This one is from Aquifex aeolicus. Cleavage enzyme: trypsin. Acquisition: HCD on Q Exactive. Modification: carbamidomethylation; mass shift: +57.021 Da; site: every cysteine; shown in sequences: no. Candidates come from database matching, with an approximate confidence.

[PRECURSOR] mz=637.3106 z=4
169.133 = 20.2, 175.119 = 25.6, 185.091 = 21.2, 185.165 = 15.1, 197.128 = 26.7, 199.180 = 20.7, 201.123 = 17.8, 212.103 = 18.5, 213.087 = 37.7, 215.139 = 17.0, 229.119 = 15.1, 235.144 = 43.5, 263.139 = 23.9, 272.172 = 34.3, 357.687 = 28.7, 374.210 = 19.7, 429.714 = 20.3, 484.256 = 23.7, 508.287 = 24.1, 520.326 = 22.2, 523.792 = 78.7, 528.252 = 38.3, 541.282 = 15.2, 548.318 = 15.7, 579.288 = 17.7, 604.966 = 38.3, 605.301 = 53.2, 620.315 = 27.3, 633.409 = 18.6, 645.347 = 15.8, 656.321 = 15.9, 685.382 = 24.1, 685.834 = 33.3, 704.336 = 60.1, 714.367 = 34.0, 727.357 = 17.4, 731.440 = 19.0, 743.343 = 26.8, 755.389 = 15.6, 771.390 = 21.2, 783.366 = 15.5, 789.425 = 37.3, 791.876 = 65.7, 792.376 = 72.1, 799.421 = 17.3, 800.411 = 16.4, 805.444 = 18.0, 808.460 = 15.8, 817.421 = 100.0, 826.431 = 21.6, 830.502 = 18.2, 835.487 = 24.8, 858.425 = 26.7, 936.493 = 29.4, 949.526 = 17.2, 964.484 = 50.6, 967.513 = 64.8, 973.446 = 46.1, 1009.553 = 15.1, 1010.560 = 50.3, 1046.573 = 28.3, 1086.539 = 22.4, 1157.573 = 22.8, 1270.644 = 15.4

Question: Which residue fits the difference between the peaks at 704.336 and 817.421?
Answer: With a residue mass of 113.084, leucine or isoleucine (L/I) matches the gap of 113.085.

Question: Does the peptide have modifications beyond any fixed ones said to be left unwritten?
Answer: Yes - deamidation on N3.

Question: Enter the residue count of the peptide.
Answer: Peptide length = 22 residues.

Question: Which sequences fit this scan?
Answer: ERN[+0.9840]GFVLFPDMGTNPANHYLPR
Confidence: fairly confident, 90%
Other possibilities: none close

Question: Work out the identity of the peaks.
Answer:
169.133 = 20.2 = n/a, 175.119 = 25.6 = y(1), 185.091 = 21.2 = n/a, 185.165 = 15.1 = n/a, 197.128 = 26.7 = n/a, 199.180 = 20.7 = n/a, 201.123 = 17.8 = n/a, 212.103 = 18.5 = n/a, 213.087 = 37.7 = n/a, 215.139 = 17.0 = n/a, 229.119 = 15.1 = n/a, 235.144 = 43.5 = n/a, 263.139 = 23.9 = n/a, 272.172 = 34.3 = y(2), 357.687 = 28.7 = n/a, 374.210 = 19.7 = int YLP, 429.714 = 20.3 = n/a, 484.256 = 23.7 = y(8)++, 508.287 = 24.1 = n/a, 520.326 = 22.2 = n/a, 523.792 = 78.7 = n/a, 528.252 = 38.3 = y(14)+++, 541.282 = 15.2 = y(9)++, 548.318 = 15.7 = y(4), 579.288 = 17.7 = n/a, 604.966 = 38.3 = n/a, 605.301 = 53.2 = n/a, 620.315 = 27.3 = y(11)++, 633.409 = 18.6 = n/a, 645.347 = 15.8 = n/a, 656.321 = 15.9 = n/a, 685.382 = 24.1 = y(5), 685.834 = 33.3 = y(12)++, 704.336 = 60.1 = b(6), 714.367 = 34.0 = n/a, 727.357 = 17.4 = n/a, 731.440 = 19.0 = n/a, 743.343 = 26.8 = y(13)++, 755.389 = 15.6 = n/a, 771.390 = 21.2 = n/a, 783.366 = 15.5 = y(14)-NH3++, 789.425 = 37.3 = a(7), 791.876 = 65.7 = y(14)++, 792.376 = 72.1 = y(14)++ isotope, 799.421 = 17.3 = y(6), 800.411 = 16.4 = n/a, 805.444 = 18.0 = n/a, 808.460 = 15.8 = n/a, 817.421 = 100.0 = b(7), 826.431 = 21.6 = n/a, 830.502 = 18.2 = n/a, 835.487 = 24.8 = n/a, 858.425 = 26.7 = n/a, 936.493 = 29.4 = a(8), 949.526 = 17.2 = n/a, 964.484 = 50.6 = b(8), 967.513 = 64.8 = y(8), 973.446 = 46.1 = n/a, 1009.553 = 15.1 = n/a, 1010.560 = 50.3 = n/a, 1046.573 = 28.3 = n/a, 1086.539 = 22.4 = n/a, 1157.573 = 22.8 = n/a, 1270.644 = 15.4 = n/a

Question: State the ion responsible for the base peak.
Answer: m/z 817.421 is due to b(7), that is, the first 7 residues (ERNGFVL), charge 1+.

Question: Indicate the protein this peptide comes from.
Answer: DMSO reductase chain B (dmsB1, O67279), residues 181 to 202.